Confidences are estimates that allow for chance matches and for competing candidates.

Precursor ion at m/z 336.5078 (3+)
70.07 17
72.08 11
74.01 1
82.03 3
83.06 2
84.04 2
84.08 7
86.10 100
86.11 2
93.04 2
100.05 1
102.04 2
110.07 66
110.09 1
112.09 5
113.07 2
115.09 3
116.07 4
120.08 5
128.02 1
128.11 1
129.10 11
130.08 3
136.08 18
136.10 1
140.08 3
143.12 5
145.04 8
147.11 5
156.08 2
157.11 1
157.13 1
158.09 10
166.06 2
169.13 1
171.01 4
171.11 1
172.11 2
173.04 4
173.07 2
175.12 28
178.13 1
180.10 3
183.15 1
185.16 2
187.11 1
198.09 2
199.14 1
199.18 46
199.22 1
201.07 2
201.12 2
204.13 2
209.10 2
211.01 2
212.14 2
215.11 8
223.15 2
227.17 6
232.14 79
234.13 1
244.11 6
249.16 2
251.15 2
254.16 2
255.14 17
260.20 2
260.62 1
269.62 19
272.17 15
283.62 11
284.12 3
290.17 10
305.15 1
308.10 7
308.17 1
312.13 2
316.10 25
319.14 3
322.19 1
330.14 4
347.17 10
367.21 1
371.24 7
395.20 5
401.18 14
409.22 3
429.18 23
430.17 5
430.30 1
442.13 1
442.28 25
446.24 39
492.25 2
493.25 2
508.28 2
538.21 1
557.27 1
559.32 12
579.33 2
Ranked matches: {"M[+15.9949]AD[-18.0106]LHAVPR": 0.80}
Ion assignments: [(175.12, "y(1)"), (272.17, "y(2)"), (371.24, "y(3)"), (442.28, "y(4)"), (579.33, "y(5)"), (290.17, "y(5)^2"), (316.10, "b(3)"), (429.18, "b(4)"), (283.62, "b(5)^2"), (319.14, "b(6)^2"), (157.11, "y(1)-H2O"), (158.09, "y(1)-NH3"), (254.16, "y(2)-H2O"), (255.14, "y(2)-NH3"), (201.07, "b(2)-H2O"), (401.18, "a(4)"), (143.12, "AV-CO internal"), (171.11, "AV internal"), (209.10, "HA internal"), (223.15, "LH-CO internal"), (251.15, "LH internal"), (308.17, "HAV internal"), (322.19, "LHA internal"), (70.07, "immonium P"), (72.08, "immonium V"), (86.10, "immonium L/I"), (110.07, "immonium H"), (112.09, "immonium R-NH3")]

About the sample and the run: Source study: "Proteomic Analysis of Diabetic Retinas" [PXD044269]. Sample origin: Mus musculus. Conditions of this sample: strain: C57BL/6J; material: retina; extract: global proteome (no glycan enrichment). Proteins were proteolysed with trypsin. Fragment spectra were generated by HCD and measured on LTQ Orbitrap Velos.